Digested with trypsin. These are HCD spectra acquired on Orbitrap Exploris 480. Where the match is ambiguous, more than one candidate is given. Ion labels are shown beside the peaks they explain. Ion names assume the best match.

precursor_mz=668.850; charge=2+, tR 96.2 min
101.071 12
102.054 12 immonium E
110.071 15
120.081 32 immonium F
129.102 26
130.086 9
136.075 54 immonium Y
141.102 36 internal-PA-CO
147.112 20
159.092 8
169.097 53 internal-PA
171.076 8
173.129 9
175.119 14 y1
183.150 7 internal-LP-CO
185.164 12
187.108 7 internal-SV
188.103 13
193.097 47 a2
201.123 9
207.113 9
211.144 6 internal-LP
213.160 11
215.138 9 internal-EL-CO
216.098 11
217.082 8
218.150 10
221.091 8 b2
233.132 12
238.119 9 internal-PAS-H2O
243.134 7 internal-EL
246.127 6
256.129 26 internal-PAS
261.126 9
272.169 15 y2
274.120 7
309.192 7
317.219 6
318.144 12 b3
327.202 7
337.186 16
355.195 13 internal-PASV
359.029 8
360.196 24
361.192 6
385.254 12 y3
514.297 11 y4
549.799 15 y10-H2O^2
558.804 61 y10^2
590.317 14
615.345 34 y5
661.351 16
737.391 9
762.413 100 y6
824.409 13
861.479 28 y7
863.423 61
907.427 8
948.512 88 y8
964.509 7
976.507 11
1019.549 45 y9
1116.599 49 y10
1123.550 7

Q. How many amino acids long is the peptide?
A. Residues: 12.

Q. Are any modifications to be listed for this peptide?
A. Nope.

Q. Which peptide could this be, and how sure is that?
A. GYPASVFTELPR
How sure: 99%

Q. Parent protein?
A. Flagellum-specific ATP synthase (fliI, Q1MLF4, Rhizobium johnstonii), residues 293 to 304 (not unique: other genes encoding it, 5).

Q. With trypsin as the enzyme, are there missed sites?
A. No, none.

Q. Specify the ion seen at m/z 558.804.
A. m/z 558.804 is labelled y10^2, which refers to the last 10 residues (PASVFTELPR), charge 2+.

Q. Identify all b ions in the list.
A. b2 and b3.